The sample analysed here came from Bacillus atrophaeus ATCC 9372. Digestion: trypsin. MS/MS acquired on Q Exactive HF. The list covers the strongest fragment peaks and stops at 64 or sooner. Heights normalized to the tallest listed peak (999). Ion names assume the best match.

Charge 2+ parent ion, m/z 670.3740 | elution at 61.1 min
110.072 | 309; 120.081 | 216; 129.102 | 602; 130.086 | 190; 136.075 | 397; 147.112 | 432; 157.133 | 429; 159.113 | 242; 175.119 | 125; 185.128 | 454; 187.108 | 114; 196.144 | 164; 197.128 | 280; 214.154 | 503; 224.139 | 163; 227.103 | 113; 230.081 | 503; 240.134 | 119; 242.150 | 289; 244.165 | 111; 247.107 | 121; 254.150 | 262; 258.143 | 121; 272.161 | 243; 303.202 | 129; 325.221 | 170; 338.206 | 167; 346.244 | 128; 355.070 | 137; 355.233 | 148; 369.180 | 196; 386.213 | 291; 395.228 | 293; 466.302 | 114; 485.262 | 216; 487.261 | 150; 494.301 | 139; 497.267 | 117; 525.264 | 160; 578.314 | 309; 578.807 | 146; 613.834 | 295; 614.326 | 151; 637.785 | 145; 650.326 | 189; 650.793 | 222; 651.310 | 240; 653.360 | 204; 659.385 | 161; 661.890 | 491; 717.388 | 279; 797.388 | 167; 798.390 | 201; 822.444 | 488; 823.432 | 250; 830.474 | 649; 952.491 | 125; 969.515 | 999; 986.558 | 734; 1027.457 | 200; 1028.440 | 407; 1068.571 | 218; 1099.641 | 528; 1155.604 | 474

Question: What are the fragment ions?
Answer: y1 at 147.112; y5 at 659.385; y6 at 822.444; y7 at 969.515; y7^2 at 485.262; y8 at 1068.571; y9 at 1155.604; y9^2 at 578.314; y10^2 at 613.834; b2 at 185.128; b3 at 272.161; y1-H2O at 129.102; y1-NH3 at 130.086; y2-H2O at 258.143; y7-NH3 at 952.491; b3-H2O at 254.150; a2 at 157.133; a3 at 244.165; imm F at 120.081; imm Y at 136.075

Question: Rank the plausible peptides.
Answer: IASVFYNRLEK - near certain, 99%
Further peaks fit a co-eluting peptide: QLLGVINAADAKK [z=2] - b2 at 242.150; y3 at 346.244; b3 at 355.233; y7 at 717.388; y8 at 830.474; y10 at 986.558; y11 at 1099.641